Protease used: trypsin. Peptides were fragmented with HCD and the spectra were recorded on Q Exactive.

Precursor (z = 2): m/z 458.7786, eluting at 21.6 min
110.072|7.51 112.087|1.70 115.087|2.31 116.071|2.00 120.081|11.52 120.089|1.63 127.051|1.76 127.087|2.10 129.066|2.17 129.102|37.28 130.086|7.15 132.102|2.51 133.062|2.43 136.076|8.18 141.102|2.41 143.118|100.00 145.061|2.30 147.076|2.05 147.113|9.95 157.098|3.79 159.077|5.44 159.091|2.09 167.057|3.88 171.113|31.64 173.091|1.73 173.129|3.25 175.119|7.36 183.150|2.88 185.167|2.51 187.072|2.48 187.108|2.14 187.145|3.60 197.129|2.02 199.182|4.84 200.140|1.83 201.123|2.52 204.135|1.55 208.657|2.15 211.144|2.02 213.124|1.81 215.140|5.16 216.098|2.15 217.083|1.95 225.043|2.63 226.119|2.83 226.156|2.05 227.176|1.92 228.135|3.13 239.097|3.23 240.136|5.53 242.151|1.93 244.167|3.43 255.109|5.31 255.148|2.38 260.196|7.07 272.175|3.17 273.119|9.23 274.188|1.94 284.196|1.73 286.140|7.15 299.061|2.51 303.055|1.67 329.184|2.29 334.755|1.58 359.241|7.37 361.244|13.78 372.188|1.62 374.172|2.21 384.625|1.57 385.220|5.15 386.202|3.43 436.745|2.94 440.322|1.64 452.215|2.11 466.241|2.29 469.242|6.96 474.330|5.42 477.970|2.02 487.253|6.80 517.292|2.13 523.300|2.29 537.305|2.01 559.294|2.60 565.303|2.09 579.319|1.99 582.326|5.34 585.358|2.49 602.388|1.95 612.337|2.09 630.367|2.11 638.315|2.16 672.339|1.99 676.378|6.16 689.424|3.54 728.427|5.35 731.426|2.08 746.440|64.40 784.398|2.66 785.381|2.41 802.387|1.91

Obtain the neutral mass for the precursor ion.
Taking the proton mass 1.00728 off the m/z and then multiplying by 2 gives 915.543 Da.

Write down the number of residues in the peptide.
9 residues.

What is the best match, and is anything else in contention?
#1 AVGSQITLK, high

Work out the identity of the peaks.
- a2, 143.12
- y7, 746.44
- y1-H2O, 129.10
- b2, 171.11
- y3, 361.24
- y1, 147.11
- GSQ internal, 273.12
- y1-NH3, 130.09
- y2, 260.20
- y4, 474.33
- y7-H2O, 728.43
- GSQ-H2O internal, 255.11
- IT internal, 215.14
- VG internal, 157.10
- IT-CO internal, 187.15
- y6, 689.42
- GSQI internal, 386.20
- b3, 228.14
- y5-NH3, 585.36
- GS internal, 145.06
- SQI internal, 329.18
- SQ internal, 216.10
- IT-H2O internal, 197.13
- y5, 602.39
- QI internal, 242.15
- a3, 200.14
- GS-H2O internal, 127.05
- VGSQ internal, 372.19